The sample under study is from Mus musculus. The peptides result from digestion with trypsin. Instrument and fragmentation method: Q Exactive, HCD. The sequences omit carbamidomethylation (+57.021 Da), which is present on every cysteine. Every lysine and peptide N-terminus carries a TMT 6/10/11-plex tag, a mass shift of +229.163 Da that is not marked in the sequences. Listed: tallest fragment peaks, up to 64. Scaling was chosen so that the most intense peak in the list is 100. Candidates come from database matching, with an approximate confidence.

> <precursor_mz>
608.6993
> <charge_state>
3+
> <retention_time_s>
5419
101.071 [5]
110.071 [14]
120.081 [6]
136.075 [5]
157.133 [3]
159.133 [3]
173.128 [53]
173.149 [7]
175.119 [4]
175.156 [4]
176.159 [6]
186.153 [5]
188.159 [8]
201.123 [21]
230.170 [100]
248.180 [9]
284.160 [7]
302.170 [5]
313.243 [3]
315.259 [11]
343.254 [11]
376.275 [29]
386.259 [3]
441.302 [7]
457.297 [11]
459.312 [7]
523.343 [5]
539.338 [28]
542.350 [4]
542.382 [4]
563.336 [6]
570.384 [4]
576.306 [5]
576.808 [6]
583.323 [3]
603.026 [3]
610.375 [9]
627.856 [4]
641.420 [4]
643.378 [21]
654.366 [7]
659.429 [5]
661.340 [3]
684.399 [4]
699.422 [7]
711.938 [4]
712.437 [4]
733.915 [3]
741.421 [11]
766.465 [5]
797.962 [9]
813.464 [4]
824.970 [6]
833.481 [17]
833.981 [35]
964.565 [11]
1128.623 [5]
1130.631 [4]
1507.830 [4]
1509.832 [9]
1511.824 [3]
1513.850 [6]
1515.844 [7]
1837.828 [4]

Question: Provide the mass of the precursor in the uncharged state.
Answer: Neutral mass = 3 × (m/z − 1.00728) = 1823.076 Da.

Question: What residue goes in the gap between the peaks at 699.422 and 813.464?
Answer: Gap: 114.042 | Match: asparagine (N) | Residue mass: 114.043

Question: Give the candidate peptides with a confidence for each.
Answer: LNLENKDYK (almost certain)

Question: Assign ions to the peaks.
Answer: y1 376.275 | y2 539.338 | y3 654.366 | y5(2+) 563.336 | y6(2+) 627.856 | y7(2+) 684.399 | y8(2+) 741.421 | b1 343.254 | b2 457.297 | b3 570.384 | b4 699.422 | b5 813.464 | b7(2+) 643.378 | a1 315.259 | a3 542.382 | p-NH3(3+) 603.026 | immonium Y 136.075 | cleaved tag 230.170

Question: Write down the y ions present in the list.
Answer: y1, y2, y3, y5, y6, y7 and y8.

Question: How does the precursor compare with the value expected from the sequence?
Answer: The error is 0.0 ppm relative to the theoretical m/z of 608.6993.